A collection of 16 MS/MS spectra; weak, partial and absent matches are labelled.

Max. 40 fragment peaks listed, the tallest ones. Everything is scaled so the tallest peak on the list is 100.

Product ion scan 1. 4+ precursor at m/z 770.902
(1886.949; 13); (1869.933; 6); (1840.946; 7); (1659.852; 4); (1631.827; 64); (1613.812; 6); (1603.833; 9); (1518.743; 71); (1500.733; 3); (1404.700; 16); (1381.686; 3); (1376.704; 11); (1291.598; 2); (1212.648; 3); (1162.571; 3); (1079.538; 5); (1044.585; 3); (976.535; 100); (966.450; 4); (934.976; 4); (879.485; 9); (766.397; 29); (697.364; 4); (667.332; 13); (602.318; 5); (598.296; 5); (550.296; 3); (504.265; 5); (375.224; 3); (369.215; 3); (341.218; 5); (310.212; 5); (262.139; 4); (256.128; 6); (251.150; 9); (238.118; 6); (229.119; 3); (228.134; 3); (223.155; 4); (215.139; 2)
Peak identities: none made
Call: no confident match

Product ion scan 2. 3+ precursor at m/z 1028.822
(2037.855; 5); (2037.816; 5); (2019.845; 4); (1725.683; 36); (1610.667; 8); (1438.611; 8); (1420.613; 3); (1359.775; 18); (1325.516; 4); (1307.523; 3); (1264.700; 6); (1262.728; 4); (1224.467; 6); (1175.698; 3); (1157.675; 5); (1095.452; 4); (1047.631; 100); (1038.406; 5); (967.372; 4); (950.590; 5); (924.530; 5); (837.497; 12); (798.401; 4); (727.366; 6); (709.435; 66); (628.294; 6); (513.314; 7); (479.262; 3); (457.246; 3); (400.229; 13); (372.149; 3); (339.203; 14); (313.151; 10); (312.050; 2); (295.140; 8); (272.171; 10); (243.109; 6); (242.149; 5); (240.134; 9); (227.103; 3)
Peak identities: y2 = 272.171; y4 = 400.229; y5 = 513.314; y7 = 709.435; y8 = 837.497; y9 = 950.590; y10 = 1047.631; y11 = 1175.698; y12 = 1262.728; y13 = 1359.775; b2 = 243.109; b3 = 372.149; b8 = 967.372; b9 = 1038.406; b10 = 1095.452; b11 = 1224.467; b12 = 1325.516; b13 = 1438.611; b15 = 1610.667; b16 = 1725.683; b19 = 2037.816; b12-18 = 1307.523; b13-18 = 1420.613; b19-18 = 2019.845; internal-LQ = 242.149; internal-PSQ-18 = 295.140; internal-PSQ = 313.151; internal-QPL = 339.203
Call: (cam)-GQEEEAEHAGETLGDDPSQPLQPVLGAPR (weak)

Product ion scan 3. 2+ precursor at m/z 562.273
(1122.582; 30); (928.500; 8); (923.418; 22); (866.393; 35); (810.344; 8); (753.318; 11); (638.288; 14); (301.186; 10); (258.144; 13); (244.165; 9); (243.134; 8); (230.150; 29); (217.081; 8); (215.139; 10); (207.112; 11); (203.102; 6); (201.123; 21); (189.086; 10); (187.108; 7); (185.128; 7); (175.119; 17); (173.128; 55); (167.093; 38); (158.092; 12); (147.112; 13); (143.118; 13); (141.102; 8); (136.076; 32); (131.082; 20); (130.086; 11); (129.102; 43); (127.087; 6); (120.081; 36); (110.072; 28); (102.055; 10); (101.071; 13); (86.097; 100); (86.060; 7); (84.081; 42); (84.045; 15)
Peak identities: y1 = 175.119; y5 = 638.288; y6 = 810.344; y7 = 923.418; b2 = 201.123; y1-17 = 158.092; a2 = 173.128; imm E-18 = 84.045; imm L/I = 86.097; imm E = 102.055; imm Y = 136.076
Call: TVID(cam)YNGER (weak); alternatively (cam)-TVIDYNGER (very weak)

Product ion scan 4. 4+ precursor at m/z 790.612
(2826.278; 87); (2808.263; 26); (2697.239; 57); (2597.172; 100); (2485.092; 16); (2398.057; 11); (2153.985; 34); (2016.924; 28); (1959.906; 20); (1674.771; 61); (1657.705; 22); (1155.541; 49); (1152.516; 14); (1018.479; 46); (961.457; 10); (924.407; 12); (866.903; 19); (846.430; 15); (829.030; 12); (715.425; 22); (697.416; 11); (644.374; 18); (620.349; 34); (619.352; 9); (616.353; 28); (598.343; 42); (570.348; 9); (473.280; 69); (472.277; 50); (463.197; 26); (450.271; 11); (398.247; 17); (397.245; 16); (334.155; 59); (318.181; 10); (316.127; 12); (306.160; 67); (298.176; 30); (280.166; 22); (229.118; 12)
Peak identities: y5 = 644.374; y7 = 846.430; y8 = 961.457; y9 = 1018.479; y10 = 1155.541; y15 = 1674.771; y18 = 1959.906; y19 = 2153.985; y21 = 2398.057; y22 = 2485.092; y22(3+) = 829.030; y24 = 2697.239; y25 = 2826.278; b2 = 334.155; b3 = 463.197; y25-18 = 2808.263; a2 = 306.160; internal-EV = 229.118; internal-WE = 316.127
Call: FWEVISDEH(cam)GIDPTGTYHGDSDLQLDR (very weak); alternatively FWEVISDEHGID(cam)PTGTYHGDSDLQLDR (very weak); alternatively FWEVISD(cam)EHGIDPTGTYHGDSDLQLDR (very weak); alternatively FWEVISDE(cam)HGIDPTGTYHGDSDLQLDR (very weak)

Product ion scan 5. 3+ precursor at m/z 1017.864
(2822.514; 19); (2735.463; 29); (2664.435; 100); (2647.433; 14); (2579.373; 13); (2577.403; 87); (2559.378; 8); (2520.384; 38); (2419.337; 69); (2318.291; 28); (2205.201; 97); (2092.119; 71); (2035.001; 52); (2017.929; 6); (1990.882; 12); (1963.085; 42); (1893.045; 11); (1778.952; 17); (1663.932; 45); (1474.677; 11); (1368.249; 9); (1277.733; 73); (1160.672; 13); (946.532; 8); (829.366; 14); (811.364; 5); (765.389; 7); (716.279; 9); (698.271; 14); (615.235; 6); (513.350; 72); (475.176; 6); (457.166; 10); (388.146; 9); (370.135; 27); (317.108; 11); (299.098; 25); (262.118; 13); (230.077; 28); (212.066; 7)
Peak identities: y4 = 513.350; y11 = 1277.733; y14 = 1663.932; y15 = 1778.952; y16(2+) = 946.532; y17 = 1963.085; y18 = 2092.119; y19 = 2205.201; y20 = 2318.291; y21 = 2419.337; y22 = 2520.384; y23 = 2577.403; y24 = 2664.435; y25 = 2735.463; y25(2+) = 1368.249; y26 = 2822.514; b2 = 230.077; b3 = 317.108; b4 = 388.146; b5 = 475.176; y23-18 = 2559.378; y24-17 = 2647.433; b2-18 = 212.066; b3-18 = 299.098; b4-18 = 370.135; b5-18 = 457.166; b7-18 = 615.235; b8-18 = 716.279; b9-18 = 829.366
Call: (cam)-DGSASGTTLLEALDC(cam)ILPPTRPTDKPLR (moderate)

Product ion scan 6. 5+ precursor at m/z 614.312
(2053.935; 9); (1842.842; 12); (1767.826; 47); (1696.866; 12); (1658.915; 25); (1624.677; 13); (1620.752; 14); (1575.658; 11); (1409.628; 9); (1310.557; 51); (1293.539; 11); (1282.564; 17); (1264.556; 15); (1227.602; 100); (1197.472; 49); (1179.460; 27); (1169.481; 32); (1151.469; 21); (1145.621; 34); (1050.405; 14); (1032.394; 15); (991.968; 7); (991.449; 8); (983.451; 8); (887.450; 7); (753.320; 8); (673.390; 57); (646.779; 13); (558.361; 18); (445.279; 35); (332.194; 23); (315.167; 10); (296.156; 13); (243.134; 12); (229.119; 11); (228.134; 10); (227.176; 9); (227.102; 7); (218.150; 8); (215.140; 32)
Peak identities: y2 = 218.150; y3 = 332.194; y4 = 445.279; y5 = 558.361; y6 = 673.390; y10 = 1145.621; y16 = 1658.915; b2 = 243.134; b10 = 1050.405; b11 = 1197.472; b12 = 1310.557; b13 = 1409.628; y3-17 = 315.167; b10-18 = 1032.394; b11-18 = 1179.460; b12-17 = 1293.539; a2 = 215.140; a11 = 1169.481; a12 = 1282.564; internal-PE = 227.102; internal-II = 227.176; internal-IN = 228.134; internal-DI = 229.119
Call: ELASQPDVDGFLVGGASLKPEFVDIINAK with a calcium ion in place of two protons (+37.947 Da); the site is not settled (weak)

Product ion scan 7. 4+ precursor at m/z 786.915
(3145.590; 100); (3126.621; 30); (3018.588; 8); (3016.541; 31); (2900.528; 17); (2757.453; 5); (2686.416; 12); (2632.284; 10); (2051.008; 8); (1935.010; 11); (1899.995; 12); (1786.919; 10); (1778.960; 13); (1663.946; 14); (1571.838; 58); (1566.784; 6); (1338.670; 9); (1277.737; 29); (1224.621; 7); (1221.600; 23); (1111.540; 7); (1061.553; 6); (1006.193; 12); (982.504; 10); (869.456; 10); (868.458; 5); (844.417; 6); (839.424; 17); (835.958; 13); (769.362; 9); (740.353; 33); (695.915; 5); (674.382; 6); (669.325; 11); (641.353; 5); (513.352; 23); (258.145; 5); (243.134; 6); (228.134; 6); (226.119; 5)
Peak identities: y4 = 513.352; y11 = 1277.737; y12(2+) = 695.915; y14 = 1663.946; y15 = 1778.960; y24 = 2686.416; y25 = 2757.453; y28 = 3016.541; y28(3+) = 1006.193; b25 = 2632.284; b2-18 = 226.119
Call: KDGSASGTTLLEALDC(cam)ILPPTRPTDKPLR with a sodium ion in place of a proton (+21.982 Da) (unlocalised) (weak)

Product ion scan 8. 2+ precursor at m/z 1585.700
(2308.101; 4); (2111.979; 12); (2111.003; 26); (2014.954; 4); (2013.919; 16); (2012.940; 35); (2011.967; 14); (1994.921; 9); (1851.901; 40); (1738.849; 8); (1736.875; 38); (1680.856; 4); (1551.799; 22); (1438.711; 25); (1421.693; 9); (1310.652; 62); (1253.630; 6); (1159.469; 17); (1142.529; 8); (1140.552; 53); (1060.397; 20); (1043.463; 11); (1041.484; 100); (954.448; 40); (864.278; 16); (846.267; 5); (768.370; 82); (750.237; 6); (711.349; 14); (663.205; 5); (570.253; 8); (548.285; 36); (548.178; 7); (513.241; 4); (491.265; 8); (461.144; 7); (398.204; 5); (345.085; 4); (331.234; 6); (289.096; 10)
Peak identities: y3 = 331.234; y4 = 491.265; y5 = 548.285; y6 = 711.349; y7 = 768.370; y8 = 954.448; y9 = 1041.484; y10 = 1140.552; y11 = 1253.630; y12 = 1310.652; y13 = 1438.711; y14 = 1551.799; y16 = 1736.875; y17 = 1851.901; y19 = 2111.003; b5 = 548.178; b6 = 663.205; b7 = 750.237; b9 = 864.278; b11 = 1060.397; b12 = 1159.469; y13-17 = 1421.693; y18-17 = 1994.921; b3-18 = 345.085; b9-18 = 846.267; internal-C(cam)Q = 289.096; internal-C(cam)QGD = 461.144
Call: DSC(cam)QGDSGGPVVC(cam)N(deam)GQLQGIVSWGYGC(cam)ALK (very strong)
Modifications: carbamidomethylation on C3, carbamidomethylation on C13, deamidation on N14 and carbamidomethylation on C27
Theoretical neutral mass: 3169.3903 Da
Matched intensity: 84%

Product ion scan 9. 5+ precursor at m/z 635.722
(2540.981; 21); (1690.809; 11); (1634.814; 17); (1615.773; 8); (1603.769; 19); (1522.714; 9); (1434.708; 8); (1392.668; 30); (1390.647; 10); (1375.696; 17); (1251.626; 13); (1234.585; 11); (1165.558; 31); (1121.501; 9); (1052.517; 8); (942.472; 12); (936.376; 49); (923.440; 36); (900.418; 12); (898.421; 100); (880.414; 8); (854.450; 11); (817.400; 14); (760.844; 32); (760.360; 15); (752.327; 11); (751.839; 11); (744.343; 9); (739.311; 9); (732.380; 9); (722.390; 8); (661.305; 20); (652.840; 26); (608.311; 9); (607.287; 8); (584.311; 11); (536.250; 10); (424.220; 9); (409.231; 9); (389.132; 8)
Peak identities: none made
Call: no confident match

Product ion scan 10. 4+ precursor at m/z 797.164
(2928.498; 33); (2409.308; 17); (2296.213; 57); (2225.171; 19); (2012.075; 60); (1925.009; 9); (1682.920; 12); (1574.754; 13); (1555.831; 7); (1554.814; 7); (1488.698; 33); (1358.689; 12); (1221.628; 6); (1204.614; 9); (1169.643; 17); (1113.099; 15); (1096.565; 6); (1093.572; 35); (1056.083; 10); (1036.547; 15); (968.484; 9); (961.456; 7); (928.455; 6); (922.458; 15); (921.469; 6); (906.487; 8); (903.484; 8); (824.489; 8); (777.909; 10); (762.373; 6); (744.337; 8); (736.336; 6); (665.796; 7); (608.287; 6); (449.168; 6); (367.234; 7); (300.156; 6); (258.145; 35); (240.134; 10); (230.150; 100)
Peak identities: y8 = 824.489; y10 = 1036.547; y11 = 1093.572; y12 = 1221.628; y13 = 1358.689; y15 = 1554.814; y15(2+) = 777.909; y16 = 1682.920; y17(2+) = 906.487; y18 = 1925.009; y19 = 2012.075; y20(2+) = 1056.083; y21 = 2225.171; y21(2+) = 1113.099; y22 = 2296.213; y23 = 2409.308; y28 = 2928.498; b2 = 258.145; b9 = 961.456; y9-17 = 922.458; y12-17 = 1204.614; b2-18 = 240.134; a2 = 230.150; internal-DAL = 300.156; internal-FGED = 449.168; y15 isotope = 1555.831
Call: (cam)-SIFGEDALANVSIEKPVHQGPDAAVTGHIR (moderate)

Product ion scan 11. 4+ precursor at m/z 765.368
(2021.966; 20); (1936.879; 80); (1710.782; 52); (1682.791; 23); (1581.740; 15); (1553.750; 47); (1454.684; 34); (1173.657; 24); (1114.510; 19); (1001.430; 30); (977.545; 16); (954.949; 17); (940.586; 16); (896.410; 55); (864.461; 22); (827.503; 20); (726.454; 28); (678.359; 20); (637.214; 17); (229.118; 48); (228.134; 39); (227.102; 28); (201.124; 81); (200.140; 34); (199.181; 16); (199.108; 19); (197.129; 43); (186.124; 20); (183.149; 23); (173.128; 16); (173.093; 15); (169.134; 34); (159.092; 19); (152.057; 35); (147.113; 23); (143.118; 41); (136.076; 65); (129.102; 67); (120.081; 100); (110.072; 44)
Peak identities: none made
Call: unassigned

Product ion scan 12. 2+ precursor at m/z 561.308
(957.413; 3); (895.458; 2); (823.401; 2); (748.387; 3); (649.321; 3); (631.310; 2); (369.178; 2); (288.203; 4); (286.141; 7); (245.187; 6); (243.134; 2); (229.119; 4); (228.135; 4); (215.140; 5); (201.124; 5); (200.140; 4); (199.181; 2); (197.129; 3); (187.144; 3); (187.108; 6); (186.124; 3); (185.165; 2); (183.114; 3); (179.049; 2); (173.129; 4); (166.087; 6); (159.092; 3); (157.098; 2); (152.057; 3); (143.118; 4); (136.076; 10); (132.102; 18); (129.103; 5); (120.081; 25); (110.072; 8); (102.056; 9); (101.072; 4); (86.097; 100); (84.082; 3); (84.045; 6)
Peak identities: y1 = 132.102; y2 = 245.187; b2 = 157.098; b3 = 286.141; b6 = 649.321; b7 = 748.387; b6-18 = 631.310; a2 = 129.103; internal-VT-28 = 173.129; internal-VT-18 = 183.114; internal-VT = 201.124; internal-EL-28 = 215.140; internal-EV = 229.119; internal-EL = 243.134; imm E-18 = 84.045; imm L/I = 86.097; imm E = 102.056; imm Y = 136.076
Call: VGEVTYVELL (very strong)
Modifications: none
Theoretical neutral mass: 1120.6016 Da
Matched intensity: 67%

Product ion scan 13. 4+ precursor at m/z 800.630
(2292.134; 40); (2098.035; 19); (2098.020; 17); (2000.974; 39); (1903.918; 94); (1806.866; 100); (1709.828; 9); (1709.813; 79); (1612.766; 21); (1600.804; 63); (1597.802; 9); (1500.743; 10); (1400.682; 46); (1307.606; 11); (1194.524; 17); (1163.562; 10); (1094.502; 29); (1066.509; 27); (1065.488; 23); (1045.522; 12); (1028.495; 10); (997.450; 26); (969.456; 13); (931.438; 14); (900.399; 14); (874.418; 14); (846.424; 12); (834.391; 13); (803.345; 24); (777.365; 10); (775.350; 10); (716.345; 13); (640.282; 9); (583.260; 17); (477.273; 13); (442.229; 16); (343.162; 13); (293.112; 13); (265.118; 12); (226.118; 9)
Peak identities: b7 = 803.345; b8 = 900.399; b9 = 997.450; b10 = 1094.502; a7 = 775.350; a9 = 969.456; a10 = 1066.509
Call: YGPQYGHPPPPPPPPDYGPHADSPVLMVYG (weak)

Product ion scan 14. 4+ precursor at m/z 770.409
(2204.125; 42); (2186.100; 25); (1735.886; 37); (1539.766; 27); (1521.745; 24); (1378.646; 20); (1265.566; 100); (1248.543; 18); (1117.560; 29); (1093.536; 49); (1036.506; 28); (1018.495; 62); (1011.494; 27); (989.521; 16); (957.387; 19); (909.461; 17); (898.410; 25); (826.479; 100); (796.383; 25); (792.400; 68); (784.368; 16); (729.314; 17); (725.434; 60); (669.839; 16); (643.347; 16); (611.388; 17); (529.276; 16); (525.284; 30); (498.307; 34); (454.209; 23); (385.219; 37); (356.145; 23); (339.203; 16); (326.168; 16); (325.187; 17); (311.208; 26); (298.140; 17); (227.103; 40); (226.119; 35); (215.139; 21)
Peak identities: y8 = 784.368; y9 = 898.410; y10 = 1011.494; y15 = 1539.766; y17 = 1735.886; b8 = 792.400; b10 = 1018.495; b11 = 1117.560; y11-17 = 1093.536; y15-18 = 1521.745; internal-PEV = 326.168; internal-PAFNV = 529.276
Call: HIADLAGNPEVILPVPAFNVINGGSH(cam)AGNK (very weak)

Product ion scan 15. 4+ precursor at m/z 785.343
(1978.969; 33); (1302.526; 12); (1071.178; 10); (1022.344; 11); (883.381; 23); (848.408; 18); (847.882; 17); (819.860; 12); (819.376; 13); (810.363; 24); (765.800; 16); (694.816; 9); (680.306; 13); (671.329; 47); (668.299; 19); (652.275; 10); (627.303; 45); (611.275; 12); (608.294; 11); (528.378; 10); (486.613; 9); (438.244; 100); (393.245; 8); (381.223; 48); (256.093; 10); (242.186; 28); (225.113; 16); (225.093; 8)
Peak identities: y3 = 381.223; y5 = 611.275; y13 = 1302.526; b2 = 242.186; b19(2+) = 847.882; b20(2+) = 883.381; b18-18(2+) = 810.363
Call: LKTENAGDQH(cam)GGGGGGGSGAAGGGGGENYDDPHK (very weak); alternatively LKTENAGD(cam)QHGGGGGGGSGAAGGGGGENYDDPHK (very weak); alternatively LKTE(cam)NAGDQHGGGGGGGSGAAGGGGGENYDDPHK (very weak)

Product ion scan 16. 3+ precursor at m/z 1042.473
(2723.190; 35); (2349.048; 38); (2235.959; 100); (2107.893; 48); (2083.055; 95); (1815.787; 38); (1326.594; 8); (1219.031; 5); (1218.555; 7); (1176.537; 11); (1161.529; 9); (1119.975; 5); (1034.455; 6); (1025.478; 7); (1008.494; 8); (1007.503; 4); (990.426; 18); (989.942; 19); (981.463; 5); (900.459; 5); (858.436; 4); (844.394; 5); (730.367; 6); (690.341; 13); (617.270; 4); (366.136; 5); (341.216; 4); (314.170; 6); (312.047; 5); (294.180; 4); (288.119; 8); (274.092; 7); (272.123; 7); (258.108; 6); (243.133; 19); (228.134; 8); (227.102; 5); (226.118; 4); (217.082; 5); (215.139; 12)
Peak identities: b6 = 690.341; b16 = 1815.787; b17(2+) = 989.942; b18 = 2107.893; b19 = 2235.959; b20 = 2349.048; b21(2+) = 1218.555; b23(2+) = 1326.594; b24 = 2723.190; y3-18 = 272.123; internal-LE-28 = 215.139; internal-SE = 217.082; internal-LE = 243.133; internal-EQ = 258.108; internal-SEA = 288.119; internal-EAL = 314.170
Call: AKVDEFPLC(cam)GHMVSDEYEQLSSEALEAA (moderate)

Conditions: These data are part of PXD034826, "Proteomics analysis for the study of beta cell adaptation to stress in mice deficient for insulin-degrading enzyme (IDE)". Taxonomy: Mus musculus. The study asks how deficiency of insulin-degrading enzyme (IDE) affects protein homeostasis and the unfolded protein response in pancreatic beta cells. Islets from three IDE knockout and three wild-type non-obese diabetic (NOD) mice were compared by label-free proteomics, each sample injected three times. The proteins had been digested by trypsin. Tandem mass spectra were obtained on timsTOF. Charge deconvolution was applied to those fragments whose charge was readable.